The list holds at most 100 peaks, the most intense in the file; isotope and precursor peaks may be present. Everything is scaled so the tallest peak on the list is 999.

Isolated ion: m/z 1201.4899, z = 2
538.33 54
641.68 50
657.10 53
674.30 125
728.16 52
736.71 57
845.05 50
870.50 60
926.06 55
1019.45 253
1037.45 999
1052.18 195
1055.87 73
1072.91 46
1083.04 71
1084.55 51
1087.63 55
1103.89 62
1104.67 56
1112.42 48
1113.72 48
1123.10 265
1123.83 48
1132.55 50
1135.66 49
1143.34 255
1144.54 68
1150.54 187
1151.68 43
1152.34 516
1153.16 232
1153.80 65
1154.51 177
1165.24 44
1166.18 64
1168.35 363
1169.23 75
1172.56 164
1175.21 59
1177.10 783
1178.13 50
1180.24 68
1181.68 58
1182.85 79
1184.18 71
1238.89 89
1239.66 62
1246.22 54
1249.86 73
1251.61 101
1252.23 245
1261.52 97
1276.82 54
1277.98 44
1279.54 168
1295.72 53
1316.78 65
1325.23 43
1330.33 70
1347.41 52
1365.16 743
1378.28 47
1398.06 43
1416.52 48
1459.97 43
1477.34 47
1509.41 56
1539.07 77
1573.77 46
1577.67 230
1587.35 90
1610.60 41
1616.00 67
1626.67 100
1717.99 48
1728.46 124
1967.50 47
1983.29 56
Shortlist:
- [+42.0106]-AEEQDLS[+79.9663]EVELS[+79.9663]PVGSEEPR - 90%
Chemical formula: C93H150N24O46P2; Calculated monoisotopic mass: 2400.9611 Da; Mass error: +1.7 ppm; Precursor neutral mass: 2400.965 Da; Order not shown by the fragments: A1-L6, S7-V9, P13-V14, G15-R20
Assigned peaks: 674.30: y6, 870.50: y8, 1037.45: y9, 1150.54: y10, 1279.54: y11, 728.16: b6, 1123.10: b9, 1252.23: b10, 1365.16: b11, 1728.46: b14, 657.10: y6-NH3, 1019.45: y9-H2O, 1132.55: y10-H2O, 1261.52: y11-H2O, 1154.51: b10-H3PO4, 1347.41: b11-H2O, 1152.34: precursor-H3PO4(2+), 1151.68: y10 13C

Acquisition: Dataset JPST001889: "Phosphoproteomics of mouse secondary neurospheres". Sample species: Mus musculus. Enzymatic digestion was performed using trypsin. Which instrument? LTQ Orbitrap. Fragment masses are of low resolution, good to about 0.5 m/z.